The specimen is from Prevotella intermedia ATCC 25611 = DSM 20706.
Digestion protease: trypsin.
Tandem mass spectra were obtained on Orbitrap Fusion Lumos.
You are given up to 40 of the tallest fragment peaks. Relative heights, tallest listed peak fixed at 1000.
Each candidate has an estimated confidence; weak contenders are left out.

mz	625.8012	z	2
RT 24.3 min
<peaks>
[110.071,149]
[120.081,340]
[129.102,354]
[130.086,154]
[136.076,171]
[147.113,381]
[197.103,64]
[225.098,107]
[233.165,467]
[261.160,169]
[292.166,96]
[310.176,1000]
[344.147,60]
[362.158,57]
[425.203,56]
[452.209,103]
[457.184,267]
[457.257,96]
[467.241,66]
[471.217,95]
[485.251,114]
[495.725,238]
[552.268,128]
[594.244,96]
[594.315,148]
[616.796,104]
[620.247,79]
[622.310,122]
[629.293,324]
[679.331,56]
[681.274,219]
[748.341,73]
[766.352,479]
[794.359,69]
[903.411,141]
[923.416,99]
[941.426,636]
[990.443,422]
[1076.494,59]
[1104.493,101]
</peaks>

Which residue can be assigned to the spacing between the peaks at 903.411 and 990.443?
The spacing comes out at 87.032. That corresponds to serine (S), residue mass 87.032.

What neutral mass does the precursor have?
1249.588 Da, obtained as 2 × (m/z − 1.00728).

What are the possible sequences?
{"FLSHHGFDYK": "99%"}

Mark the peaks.
110.071  immonium H
120.081  immonium F
129.102  y1-H2O
130.086  y1-NH3
136.076  immonium Y
147.113  y1
197.103  int(SH-CO)
225.098  int(SH)
233.165  a2
261.160  b2
292.166  y2-H2O
310.176  y2
344.147  int(SHH-H2O)
362.158  int(SHH)
425.203  y3
452.209  y7^2
457.184  int(HGFD)
457.257  a4
467.241  b4-H2O
471.217  b8^2
485.251  b4
495.725  y8^2
552.268  y9^2
594.315  a5
616.796  prec-H2O^2
622.310  b5
629.293  y5
679.331  b6
748.341  y6-H2O
766.352  y6
903.411  y7
923.416  b8-H2O
941.426  b8
990.443  y8
1076.494  a9
1104.493  b9

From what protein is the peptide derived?
Biosynthetic peptidoglycan transglycosylase (mtgA, A0AAD1BK88), residues 84 to 93.

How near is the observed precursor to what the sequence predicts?
Calculated m/z 625.8013 implies an error of -0.1 ppm.